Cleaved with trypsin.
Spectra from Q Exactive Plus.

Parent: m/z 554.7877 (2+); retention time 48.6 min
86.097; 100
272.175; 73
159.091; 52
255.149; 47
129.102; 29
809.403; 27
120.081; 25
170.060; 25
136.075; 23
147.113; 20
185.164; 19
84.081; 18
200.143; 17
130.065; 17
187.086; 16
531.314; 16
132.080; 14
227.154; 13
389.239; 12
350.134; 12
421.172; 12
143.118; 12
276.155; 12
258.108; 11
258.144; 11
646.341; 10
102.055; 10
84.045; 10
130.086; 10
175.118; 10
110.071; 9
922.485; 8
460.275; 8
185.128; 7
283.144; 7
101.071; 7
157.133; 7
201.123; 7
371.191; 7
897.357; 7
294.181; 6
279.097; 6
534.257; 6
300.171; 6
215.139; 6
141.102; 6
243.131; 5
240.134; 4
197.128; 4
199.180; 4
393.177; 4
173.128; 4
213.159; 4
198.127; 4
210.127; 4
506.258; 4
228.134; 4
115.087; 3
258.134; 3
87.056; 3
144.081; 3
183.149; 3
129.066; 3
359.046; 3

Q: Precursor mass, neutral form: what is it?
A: Result 1107.561 Da; calc: (m/z − 1.00728) × 2.

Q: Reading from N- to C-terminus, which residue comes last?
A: Residue: lysine (K).

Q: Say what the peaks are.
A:
84.045: immonium E-H2O
84.081: immonium K-NH3
86.097: immonium L/I
102.055: immonium E
129.102: y1-H2O
130.086: y1-NH3
136.075: immonium Y
147.113: y1
157.133: internal AL-CO
159.091: immonium W
185.128: internal AL
258.108: internal DAA
258.144: y2-H2O
272.175: a2
276.155: y2
279.097: internal YD
300.171: b2
350.134: internal YDA
371.191: internal DAAL
389.239: y3
421.172: internal YDAA
460.275: y4
531.314: y5
646.341: y6
809.403: y7
922.485: y8

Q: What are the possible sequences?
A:
#1 WIYDAALEK, 99%

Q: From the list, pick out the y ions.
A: y1, y2, y3, y4, y5, y6, y7 and y8.

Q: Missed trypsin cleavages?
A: No, none.

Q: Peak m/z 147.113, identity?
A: m/z 147.113: y1, the last residue (K), charge 1+.

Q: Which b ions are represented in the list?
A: b2.